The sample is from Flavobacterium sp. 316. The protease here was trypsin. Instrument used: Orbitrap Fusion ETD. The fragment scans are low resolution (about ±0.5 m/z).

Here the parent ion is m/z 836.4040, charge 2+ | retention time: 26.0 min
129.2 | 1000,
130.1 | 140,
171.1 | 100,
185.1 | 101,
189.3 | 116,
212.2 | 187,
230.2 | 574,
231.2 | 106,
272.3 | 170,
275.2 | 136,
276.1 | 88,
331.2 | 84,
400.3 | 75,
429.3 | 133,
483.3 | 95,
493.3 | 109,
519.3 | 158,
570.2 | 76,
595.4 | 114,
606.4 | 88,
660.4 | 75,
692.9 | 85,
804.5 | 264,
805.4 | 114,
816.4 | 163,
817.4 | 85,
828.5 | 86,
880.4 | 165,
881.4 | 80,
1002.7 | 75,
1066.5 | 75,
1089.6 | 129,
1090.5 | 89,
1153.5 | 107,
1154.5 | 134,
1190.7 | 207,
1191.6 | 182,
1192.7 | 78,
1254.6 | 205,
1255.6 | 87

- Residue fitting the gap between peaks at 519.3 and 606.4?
  Gap 87.1: serine (S), residue mass 87.0.

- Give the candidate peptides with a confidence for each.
  STTKTSWGTNDAM[+15.9949]KK
Certainty: 0.99
Not ruled out: none close

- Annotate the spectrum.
  129.2 [y(1)-H2O], 171.1 [b(2)-H2O], 189.3 [b(2)], 272.3 [b(3)-H2O], 275.2 [y(2)], 400.3 [b(4)-H2O], 493.3 [y(4)], 519.3 [b(5)], 606.4 [b(6)], 880.4 [y(8)], 881.4 [y(8) iso1], 1066.5 [y(9)], 1153.5 [y(10)], 1254.6 [y(11)], 1255.6 [y(11) iso1]

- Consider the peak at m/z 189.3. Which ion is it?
  m/z 189.3 is identified as b(2), representing the first 2 residues (ST), charge 1+.

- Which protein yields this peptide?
  Pregnancy-associated plasma protein-A (SAMN02927916_2599, A0ABY0LUV4, Flavobacterium anhuiense), residues 148 to 162 (not unique: other genes encoding it, 2).

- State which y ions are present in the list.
  y2, y4, y8, y9, y10 and y11.

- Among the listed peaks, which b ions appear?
  b2, b5 and b6.